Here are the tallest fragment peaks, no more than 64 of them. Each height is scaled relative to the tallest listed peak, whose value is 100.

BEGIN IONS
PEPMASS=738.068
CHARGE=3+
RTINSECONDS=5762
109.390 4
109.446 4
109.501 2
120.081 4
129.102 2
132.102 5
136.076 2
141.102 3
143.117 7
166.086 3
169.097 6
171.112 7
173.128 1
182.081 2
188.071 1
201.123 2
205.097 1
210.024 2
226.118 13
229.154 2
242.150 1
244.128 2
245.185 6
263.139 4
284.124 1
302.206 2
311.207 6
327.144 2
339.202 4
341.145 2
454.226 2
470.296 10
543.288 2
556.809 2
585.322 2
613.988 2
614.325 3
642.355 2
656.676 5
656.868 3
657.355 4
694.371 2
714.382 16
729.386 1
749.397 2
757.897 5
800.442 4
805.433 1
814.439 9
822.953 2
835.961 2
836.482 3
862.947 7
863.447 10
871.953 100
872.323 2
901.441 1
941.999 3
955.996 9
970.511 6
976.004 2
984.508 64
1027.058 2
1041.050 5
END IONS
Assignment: RAVSEVSINRSLDSLDPAGLL
Certainty: near certain
Runners-up: nothing close
Modified residues: none
Calculated monoisotopic mass: 2211.1859 Da
Matched intensity: 79%
Backbone bonds with an ion: 12 of 20
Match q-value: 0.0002
Measured neutral mass: 2211.182 Da
What each peak is:
- y1, 132.102
- internal PA-28, 141.102
- internal AV-28, 143.117
- internal PA, 169.097
- internal AV, 171.112
- internal SI-28, 173.128
- internal SI, 201.123
- internal PAG, 226.118
- internal AGL, 242.150
- y2, 245.185
- b5-18^2, 263.139
- internal DPA, 284.124
- y3, 302.206
- internal PAGL, 339.202
- internal DPAG, 341.145
- y5, 470.296
- b5, 543.288
- b10^2, 556.809
- y6, 585.322
- b6, 642.355
- b12^2, 656.868
- b13^2, 714.382
- b7, 729.386
- b14^2, 757.897
- b15-18^2, 805.433
- b15^2, 814.439
- b16-18^2, 862.947
- b16-17^2, 863.447
- b16^2, 871.953
- b18^2, 955.996
- b19-17^2, 976.004
- b19^2, 984.508
- b20^2, 1041.050

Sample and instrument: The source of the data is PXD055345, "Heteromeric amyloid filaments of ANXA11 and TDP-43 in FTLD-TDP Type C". The sample comes from Homo sapiens. Sarkosyl-insoluble filaments were extracted from cortex of individuals with FTLD-TDP Type C and analysed by chymotryptic peptide mass spectrometry. The aim was to identify the proteins that make up the filaments, including ANXA11 together with TDP-43. Runs are STAGE-tip peptide fractions from two individuals. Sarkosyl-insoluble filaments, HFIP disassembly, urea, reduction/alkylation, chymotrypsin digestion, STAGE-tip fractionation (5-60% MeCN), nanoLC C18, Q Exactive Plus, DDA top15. Digested with chymotrypsin. Which instrument and fragmentation? Q Exactive Plus and HCD.